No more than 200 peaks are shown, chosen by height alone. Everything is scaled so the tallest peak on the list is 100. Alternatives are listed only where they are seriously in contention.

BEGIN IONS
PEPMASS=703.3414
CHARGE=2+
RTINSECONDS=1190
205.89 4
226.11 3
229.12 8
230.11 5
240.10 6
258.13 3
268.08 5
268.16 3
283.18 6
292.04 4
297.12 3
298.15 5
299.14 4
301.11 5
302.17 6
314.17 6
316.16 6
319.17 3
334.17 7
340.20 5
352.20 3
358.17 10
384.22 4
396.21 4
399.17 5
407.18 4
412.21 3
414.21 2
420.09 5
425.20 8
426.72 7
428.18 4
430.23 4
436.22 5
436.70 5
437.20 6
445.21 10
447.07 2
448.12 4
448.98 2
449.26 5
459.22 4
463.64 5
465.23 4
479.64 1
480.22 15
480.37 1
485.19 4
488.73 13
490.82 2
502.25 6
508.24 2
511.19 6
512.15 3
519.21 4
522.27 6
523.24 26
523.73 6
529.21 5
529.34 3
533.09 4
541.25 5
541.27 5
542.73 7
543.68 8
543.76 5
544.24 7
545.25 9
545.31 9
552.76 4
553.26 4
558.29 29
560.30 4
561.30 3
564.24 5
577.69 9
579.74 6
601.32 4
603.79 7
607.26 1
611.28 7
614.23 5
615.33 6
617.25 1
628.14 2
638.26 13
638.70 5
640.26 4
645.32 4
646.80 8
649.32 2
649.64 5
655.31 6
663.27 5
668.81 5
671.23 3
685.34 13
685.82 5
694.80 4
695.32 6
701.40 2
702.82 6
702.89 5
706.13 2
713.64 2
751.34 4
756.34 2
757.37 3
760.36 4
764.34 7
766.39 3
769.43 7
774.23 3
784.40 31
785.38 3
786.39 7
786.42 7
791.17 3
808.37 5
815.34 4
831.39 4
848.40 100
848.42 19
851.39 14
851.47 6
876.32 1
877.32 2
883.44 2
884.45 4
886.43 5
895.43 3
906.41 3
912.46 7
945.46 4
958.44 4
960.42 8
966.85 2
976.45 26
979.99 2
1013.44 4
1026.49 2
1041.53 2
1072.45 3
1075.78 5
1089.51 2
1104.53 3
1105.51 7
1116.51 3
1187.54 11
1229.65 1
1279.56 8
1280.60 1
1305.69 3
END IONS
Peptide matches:
#1 ISTQQPIDGM(ox)SGR (confidence 99%)
PTMs: oxidation on M10
Error: +1.1 ppm
Share of listed intensity explained: 34%
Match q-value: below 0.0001
Source protein: TonB-dependent receptor (CCNA_00214, A0A0H3C421)
Neutral mass: 1404.668 Da
What each peak is: 302.17 [b3] | 319.17 [y3] | 358.17 [internal TQQ] | 412.21 [b4-H2O] | 430.23 [b4] | 445.21 [internal STQQ] | 480.22 [y9-NH3++] | 488.73 [y9++] | 541.27 [b5-NH3] | 543.76 [y10-H2O++] | 544.24 [y10-NH3++] | 552.76 [y10++] | 553.26 [y10++ M+1] | 558.29 [b5] | 638.26 [y6] | 646.80 [y12++] | 751.34 [y7] | 784.40 [y8-CH4SO] | 848.40 [y8] | 883.44 [b8] | 958.44 [y9-H2O] | 976.45 [y9] | 1104.53 [y10] | 1187.54 [y11-H2O]

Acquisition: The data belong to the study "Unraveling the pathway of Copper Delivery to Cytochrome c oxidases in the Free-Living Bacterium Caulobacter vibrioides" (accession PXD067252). Taxon: Caulobacter vibrioides NA1000. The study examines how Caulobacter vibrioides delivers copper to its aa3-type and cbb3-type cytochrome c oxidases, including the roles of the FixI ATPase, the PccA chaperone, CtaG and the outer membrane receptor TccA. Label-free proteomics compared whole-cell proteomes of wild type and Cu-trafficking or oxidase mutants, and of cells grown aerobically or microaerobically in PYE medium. Digestion enzyme: trypsin. Spectra were acquired on timsTOF Pro.